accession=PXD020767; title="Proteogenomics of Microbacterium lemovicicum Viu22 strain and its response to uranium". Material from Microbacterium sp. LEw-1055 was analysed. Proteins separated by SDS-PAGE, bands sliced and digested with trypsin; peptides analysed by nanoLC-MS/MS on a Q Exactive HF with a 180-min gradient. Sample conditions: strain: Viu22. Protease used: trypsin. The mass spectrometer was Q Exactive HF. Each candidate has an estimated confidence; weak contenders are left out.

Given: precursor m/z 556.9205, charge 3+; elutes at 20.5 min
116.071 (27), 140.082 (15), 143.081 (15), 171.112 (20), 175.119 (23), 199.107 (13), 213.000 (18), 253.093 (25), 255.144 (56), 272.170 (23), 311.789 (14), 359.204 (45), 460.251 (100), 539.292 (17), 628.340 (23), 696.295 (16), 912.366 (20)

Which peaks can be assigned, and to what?
int. PT-CO: 171.112
y1: 175.119
int. PT: 199.107
int. DH: 253.093
y2-NH3: 255.144
y2: 272.170
y3: 359.204
y4: 460.251
y5-H2O: 539.292
y6: 628.340
b6: 696.295
b8: 912.366

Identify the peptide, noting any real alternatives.
LNDHDTTDEAPTSPR (confidence 99%)

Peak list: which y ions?
y1, y2, y3, y4 and y6.

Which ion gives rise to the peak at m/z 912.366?
That peak, m/z 912.366, is b8: the first 8 residues (LNDHDTTD), charge 1+.